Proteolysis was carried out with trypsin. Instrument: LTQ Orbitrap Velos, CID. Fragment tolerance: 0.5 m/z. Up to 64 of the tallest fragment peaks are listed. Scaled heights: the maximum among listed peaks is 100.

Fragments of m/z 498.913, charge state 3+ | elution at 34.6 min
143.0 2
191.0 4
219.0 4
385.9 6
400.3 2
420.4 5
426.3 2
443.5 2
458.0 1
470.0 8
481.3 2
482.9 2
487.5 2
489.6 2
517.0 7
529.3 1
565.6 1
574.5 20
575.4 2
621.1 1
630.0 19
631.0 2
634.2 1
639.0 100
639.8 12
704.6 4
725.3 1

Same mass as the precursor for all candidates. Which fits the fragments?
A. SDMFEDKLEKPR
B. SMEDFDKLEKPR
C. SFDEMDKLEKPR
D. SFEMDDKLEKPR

Select B (SMEDFDKLEKPR). Count the b and y ions that match: 7 for A, 10 for B, 7 for C and 7 for D.

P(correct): 99%
Annotated peaks: [(639.0, "y10++"), (574.5, "y9++"), (630.0, "y10-H2O++"), (470.0, "y11+++"), (517.0, "y8++"), (385.9, "y6++"), (191.0, "a2"), (704.6, "y11++"), (219.0, "b2"), (426.3, "y10+++"), (400.3, "y3")]